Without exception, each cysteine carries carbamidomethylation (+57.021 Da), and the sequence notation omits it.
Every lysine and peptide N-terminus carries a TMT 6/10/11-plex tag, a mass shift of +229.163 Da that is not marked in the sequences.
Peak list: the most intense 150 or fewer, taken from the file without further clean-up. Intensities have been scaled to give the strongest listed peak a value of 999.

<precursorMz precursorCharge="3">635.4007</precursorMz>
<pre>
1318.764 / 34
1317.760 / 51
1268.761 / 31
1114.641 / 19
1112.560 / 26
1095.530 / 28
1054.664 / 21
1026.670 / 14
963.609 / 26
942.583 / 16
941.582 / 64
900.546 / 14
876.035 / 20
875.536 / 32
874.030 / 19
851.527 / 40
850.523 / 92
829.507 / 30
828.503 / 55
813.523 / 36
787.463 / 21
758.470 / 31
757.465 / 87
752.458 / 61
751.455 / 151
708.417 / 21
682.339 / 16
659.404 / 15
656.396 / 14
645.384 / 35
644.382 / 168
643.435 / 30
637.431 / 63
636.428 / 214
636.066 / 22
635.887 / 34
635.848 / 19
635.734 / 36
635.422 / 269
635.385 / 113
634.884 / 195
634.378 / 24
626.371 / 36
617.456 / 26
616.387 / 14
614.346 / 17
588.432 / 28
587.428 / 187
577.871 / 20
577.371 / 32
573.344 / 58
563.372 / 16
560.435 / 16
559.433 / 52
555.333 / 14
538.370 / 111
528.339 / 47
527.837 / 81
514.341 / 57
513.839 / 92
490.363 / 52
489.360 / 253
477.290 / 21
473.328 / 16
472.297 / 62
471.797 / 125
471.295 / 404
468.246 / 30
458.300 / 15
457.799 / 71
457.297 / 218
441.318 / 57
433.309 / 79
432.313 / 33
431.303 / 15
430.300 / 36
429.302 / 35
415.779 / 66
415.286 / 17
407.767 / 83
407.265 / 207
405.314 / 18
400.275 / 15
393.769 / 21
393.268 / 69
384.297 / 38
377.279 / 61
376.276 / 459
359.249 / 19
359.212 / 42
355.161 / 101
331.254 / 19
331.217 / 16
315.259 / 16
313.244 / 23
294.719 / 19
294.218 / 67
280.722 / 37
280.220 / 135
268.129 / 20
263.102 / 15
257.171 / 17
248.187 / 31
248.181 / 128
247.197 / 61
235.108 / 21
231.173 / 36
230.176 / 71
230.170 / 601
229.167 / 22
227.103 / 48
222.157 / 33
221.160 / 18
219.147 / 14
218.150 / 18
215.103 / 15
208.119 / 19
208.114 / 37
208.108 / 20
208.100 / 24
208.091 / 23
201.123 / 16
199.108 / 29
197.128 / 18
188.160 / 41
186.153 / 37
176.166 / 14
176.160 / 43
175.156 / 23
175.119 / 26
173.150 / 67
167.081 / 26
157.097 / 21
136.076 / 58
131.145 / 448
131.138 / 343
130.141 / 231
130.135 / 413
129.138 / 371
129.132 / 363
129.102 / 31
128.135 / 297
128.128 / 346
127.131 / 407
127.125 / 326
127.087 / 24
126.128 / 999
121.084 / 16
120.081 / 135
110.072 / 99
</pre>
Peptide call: KPEQIVDFLK
P(correct): 0.99
Mods: only the fixed ones; Formula: C81[13C]12H153N16[15N]3O22; Theoretical neutral mass: 1903.1751 Da; Share of listed intensity explained: 66%; Cleavages seen: 8 of 9; Protein match: Serine/threonine-protein phosphatase 6 regulatory subunit 3 (PPP6R3, Q5H9R7); Protein positions: 135-144; Protein's organism: Homo sapiens; Observed mass: 1903.180 Da
Marked peaks: 120.081 is Imm-F, 121.084 is Imm-F 13C, 126.128 is tag reporter, 127.125 is tag reporter, 127.131 is tag reporter, 128.128 is tag reporter, 128.135 is tag reporter, 129.132 is tag reporter, 129.138 is tag reporter, 130.135 is tag reporter, 130.141 is tag reporter, 131.138 is tag reporter, 131.145 is tag reporter, 230.170 is cleaved tag, 231.173 is cleaved tag 13C, 294.218 is b1²⁺, 294.719 is b1²⁺ 13C, 355.161 is internal PEQ, 359.249 is y1-NH3, 376.276 is y1, 377.279 is y1 13C, 407.265 is b3²⁺, 407.767 is b3²⁺ 13C, 468.246 is internal PEQI, 471.295 is b4²⁺, 471.797 is b4²⁺ 13C, 472.297 is b4²⁺ 13C2, 489.360 is y2, 490.363 is y2 13C, 527.837 is b5²⁺, 528.339 is b5²⁺ 13C, 559.433 is a1, 560.435 is a1 13C, 577.371 is b6²⁺, 577.871 is b6²⁺ 13C, 587.428 is b1, 588.432 is b1 13C, 626.371 is b7-NH3²⁺, 682.339 is internal PEQIVD, 708.417 is b8²⁺, 751.455 is y4, 752.458 is y4 13C, 813.523 is b3, 850.523 is y5, 851.527 is y5 13C, 941.582 is b4, 942.583 is b4 13C, 963.609 is y6, 1026.670 is a5, 1054.664 is b5, 1268.761 is b7, 1317.760 is y9, 1318.764 is y9 13C

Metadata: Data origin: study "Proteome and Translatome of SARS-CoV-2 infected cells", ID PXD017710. The sample was taken from Homo sapiens. Conditions of this sample: run type: fraction series; material: cells; fraction: 6. The peptides come from proteins digested with trypsin. Acquisition details: instrument Q Exactive HF, fragmentation HCD.